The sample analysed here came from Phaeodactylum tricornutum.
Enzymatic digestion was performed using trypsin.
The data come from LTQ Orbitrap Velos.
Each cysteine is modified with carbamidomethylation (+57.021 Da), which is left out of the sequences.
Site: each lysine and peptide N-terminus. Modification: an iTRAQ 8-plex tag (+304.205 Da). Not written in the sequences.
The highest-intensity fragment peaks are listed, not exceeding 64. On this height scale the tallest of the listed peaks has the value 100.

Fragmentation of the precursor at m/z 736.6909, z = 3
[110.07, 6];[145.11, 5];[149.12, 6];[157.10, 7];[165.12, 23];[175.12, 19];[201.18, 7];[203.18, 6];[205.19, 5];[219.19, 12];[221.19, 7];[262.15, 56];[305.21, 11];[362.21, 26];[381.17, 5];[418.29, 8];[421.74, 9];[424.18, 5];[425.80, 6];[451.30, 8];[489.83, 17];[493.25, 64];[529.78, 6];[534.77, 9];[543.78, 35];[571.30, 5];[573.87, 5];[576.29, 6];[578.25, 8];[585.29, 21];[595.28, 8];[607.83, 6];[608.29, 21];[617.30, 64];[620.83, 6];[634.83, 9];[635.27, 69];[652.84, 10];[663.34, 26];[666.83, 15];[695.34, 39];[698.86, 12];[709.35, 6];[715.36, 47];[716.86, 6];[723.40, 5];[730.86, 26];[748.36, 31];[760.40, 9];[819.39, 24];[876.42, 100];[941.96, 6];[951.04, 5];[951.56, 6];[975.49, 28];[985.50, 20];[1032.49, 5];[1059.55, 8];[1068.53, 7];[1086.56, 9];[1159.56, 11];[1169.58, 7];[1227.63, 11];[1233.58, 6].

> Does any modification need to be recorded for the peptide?
Affirmative: oxidation on M7.

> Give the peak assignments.
157.10 -> int VG, 175.12 -> y1, 262.15 -> y2, 362.21 -> b3(2+), 493.25 -> b5(2+), 534.77 -> b6-18(2+), 543.78 -> b6(2+), 578.25 -> y5, 608.29 -> b7-18(2+), 617.30 -> b7(2+), 635.27 -> y6, 666.83 -> b8(2+), 695.34 -> b9(2+), 715.36 -> parent-64(3+), 723.40 -> b3, 730.86 -> b10(2+), 748.36 -> y7, 819.39 -> y8, 876.42 -> y9, 975.49 -> y10, 985.50 -> b5, 1068.53 -> b6-18, 1086.56 -> b6, 1159.56 -> y12-64, 1169.58 -> b7-64, 1233.58 -> b7

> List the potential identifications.
RFDFDTM(+15.99)VGAIGSNDSR
Reliability: 0.99

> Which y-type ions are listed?
y1, y2, y5, y6, y7, y8, y9 and y10.